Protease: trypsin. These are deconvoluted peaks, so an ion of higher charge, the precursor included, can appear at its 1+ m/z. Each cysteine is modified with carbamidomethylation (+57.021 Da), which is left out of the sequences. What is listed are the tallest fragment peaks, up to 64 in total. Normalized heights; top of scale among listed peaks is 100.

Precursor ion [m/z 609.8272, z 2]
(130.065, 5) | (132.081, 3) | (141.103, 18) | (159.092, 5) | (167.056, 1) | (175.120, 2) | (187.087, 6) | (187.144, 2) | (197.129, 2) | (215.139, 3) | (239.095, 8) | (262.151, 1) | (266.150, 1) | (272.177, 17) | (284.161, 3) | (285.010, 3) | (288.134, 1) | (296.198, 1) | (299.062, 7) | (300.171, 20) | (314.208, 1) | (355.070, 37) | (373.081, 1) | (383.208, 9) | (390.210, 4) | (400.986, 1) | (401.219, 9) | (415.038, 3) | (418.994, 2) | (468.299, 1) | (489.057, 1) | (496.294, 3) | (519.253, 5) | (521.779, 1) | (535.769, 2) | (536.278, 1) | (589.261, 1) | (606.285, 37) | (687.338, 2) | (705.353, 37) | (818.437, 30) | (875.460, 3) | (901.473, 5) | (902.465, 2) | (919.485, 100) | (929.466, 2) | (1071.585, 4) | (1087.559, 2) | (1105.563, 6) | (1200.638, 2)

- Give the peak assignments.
  175.12 y1, 262.15 y2, 390.21 y3, 519.25 y4, 606.29 y5, 705.35 y6, 818.44 y7, 919.49 y8, 1105.56 y9, 300.17 b2, 401.22 b3, 589.26 y5-NH3, 687.34 y6-H2O, 901.47 y8-H2O, 902.47 y8-NH3, 1087.56 y9-H2O, 383.21 b3-H2O, 496.29 b4-H2O, 272.18 a2, 187.14 int(TL-CO), 197.13 int(TL-H2O), 215.14 int(TL), 288.13 int(WT), 296.20 int(TLV-H2O), 314.21 int(TLV), 159.09 imm. W

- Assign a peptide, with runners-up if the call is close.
  LWTLVSEQSR, 0.99

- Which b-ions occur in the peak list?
  b2 and b3.

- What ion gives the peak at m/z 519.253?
  m/z 519.253 = y4; the last 4 residues (EQSR), charge 1+.